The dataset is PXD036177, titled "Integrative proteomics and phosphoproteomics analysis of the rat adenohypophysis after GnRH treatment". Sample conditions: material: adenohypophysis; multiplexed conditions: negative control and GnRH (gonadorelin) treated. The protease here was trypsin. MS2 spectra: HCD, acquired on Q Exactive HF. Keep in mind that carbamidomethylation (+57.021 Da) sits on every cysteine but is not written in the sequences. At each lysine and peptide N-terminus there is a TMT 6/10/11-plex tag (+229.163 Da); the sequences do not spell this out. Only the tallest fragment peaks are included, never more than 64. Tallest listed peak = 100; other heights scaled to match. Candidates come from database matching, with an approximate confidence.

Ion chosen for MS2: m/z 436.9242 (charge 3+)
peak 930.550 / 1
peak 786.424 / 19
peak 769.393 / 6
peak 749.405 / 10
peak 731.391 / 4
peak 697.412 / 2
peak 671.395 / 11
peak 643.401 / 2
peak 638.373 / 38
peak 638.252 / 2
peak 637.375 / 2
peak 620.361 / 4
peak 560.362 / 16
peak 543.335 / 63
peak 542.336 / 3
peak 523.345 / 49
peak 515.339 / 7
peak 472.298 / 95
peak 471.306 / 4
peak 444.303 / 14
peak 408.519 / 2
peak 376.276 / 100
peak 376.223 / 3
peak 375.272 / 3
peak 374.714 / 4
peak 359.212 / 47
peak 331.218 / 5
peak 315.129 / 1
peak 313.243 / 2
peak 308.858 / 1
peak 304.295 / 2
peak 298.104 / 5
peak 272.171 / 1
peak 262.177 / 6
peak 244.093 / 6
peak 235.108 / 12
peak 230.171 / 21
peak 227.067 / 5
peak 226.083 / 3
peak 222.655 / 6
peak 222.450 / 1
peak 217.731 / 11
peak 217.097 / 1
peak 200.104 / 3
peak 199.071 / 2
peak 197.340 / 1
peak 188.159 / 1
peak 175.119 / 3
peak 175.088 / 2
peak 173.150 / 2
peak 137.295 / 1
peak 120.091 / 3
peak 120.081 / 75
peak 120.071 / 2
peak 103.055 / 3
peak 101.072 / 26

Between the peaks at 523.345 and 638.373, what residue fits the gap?
Measured gap 115.028 versus residue mass 115.027: a match to aspartate (D).

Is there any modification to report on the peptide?
No, none to report.

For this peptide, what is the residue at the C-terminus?
K, lysine.

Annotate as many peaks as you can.
376.28 [y1] | 523.35 [y2] | 262.18 [y2²⁺] | 638.37 [y3] | 359.21 [b1] | 472.30 [b2] | 543.34 [b3] | 671.40 [b4] | 786.42 [b5] | 620.36 [y3-H2O] | 749.41 [y4-NH3] | 374.71 [y4-H2O²⁺] | 769.39 [b5-NH3] | 331.22 [a1] | 444.30 [a2] | 515.34 [a3] | 643.40 [a4] | 200.10 [internal AQ] | 244.09 [internal QD] | 315.13 [internal AQD] | 101.07 [Q immonium] | 120.08 [F immonium] | 230.17 [intact tag]

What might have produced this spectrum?
EIAQDFK
P(correct): 0.99

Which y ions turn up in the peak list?
y1, y2 and y3.

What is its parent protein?
Histone H3.1 (Q6LED0), residues 74 to 80; it is shared, with other genes numbering 10.